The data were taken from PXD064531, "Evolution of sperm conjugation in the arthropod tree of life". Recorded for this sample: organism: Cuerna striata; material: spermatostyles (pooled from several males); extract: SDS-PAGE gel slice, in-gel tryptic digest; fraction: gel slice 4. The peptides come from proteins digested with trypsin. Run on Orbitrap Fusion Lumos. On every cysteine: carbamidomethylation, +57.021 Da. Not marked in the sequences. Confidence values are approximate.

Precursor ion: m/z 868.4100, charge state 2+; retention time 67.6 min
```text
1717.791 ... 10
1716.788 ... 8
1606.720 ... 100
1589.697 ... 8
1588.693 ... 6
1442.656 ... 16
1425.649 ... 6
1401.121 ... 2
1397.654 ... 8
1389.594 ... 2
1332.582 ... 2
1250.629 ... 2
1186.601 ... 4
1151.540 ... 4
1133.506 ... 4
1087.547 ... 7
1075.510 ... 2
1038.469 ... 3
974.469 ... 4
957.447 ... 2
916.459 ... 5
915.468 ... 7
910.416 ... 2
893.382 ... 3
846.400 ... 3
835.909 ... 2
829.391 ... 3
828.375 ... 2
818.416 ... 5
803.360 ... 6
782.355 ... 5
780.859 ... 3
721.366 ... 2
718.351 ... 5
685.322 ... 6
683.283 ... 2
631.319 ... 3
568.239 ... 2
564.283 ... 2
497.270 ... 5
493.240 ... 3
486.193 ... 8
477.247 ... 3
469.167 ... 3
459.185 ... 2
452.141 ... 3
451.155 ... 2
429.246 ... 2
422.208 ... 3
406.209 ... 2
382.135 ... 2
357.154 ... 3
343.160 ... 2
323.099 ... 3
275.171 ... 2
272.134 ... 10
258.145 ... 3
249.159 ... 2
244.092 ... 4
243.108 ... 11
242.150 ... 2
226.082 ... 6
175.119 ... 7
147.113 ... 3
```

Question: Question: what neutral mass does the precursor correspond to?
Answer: The value is 1734.805 Da, the product of (m/z − 1.00728) and 2.

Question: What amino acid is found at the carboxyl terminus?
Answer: K, that is, lysine.

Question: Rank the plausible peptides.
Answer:
1. NQNEVLQQSMAAM(+15.99)QK (confidence 90%)
2. NQNEVLQQSM(+15.99)AAMQK (confidence 5%)
Localization is not certain.

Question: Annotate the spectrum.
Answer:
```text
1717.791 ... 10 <?>
1716.788 ... 8 <?>
1606.720 ... 100 <?>
1589.697 ... 8 <b14>
1588.693 ... 6 <?>
1442.656 ... 16 <?>
1425.649 ... 6 <?>
1401.121 ... 2 <?>
1397.654 ... 8 <b13-CH4SO>
1389.594 ... 2 <?>
1332.582 ... 2 <?>
1250.629 ... 2 <y11>
1186.601 ... 4 <?>
1151.540 ... 4 <y10>
1133.506 ... 4 <?>
1087.547 ... 7 <?>
1075.510 ... 2 <?>
1038.469 ... 3 <y9>
974.469 ... 4 <y9-CH4SO>
957.447 ... 2 <?>
916.459 ... 5 <?>
915.468 ... 7 <?>
910.416 ... 2 <y8>
893.382 ... 3 <y8-NH3>
846.400 ... 3 <?>
835.909 ... 2 <?>
829.391 ... 3 <?>
828.375 ... 2 <?>
818.416 ... 5 <?>
803.360 ... 6 <?>
782.355 ... 5 <y7>
780.859 ... 3 <?>
721.366 ... 2 <?>
718.351 ... 5 <y7-CH4SO>
685.322 ... 6 <?>
683.283 ... 2 <?>
631.319 ... 3 <y6-CH4SO>
568.239 ... 2 <b5-NH3>
564.283 ... 2 <y5>
497.270 ... 5 <?>
493.240 ... 3 <y4>
486.193 ... 8 <b4>
477.247 ... 3 <?>
469.167 ... 3 <b4-NH3>
459.185 ... 2 <?>
452.141 ... 3 <?>
451.155 ... 2 <?>
429.246 ... 2 <y4-CH4SO>
422.208 ... 3 <y3>
406.209 ... 2 <?>
382.135 ... 2 <?>
357.154 ... 3 <b3>
343.160 ... 2 <internal NEV>
323.099 ... 3 <?>
275.171 ... 2 <y2>
272.134 ... 10 <?>
258.145 ... 3 <y2-NH3>
249.159 ... 2 <?>
244.092 ... 4 <?>
243.108 ... 11 <b2>
242.150 ... 2 <?>
226.082 ... 6 <b2-NH3>
175.119 ... 7 <?>
147.113 ... 3 <y1>
```

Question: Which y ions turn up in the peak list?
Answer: y1, y2, y3, y4, y5, y7, y8, y9, y10 and y11.

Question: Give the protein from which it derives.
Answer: Uncharacterized protein (g.29387, A0A1B6EJR1, Cuerna arida), residues 83 to 97; it is shared, with other genes numbering 1.

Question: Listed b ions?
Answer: b2, b3, b4 and b14.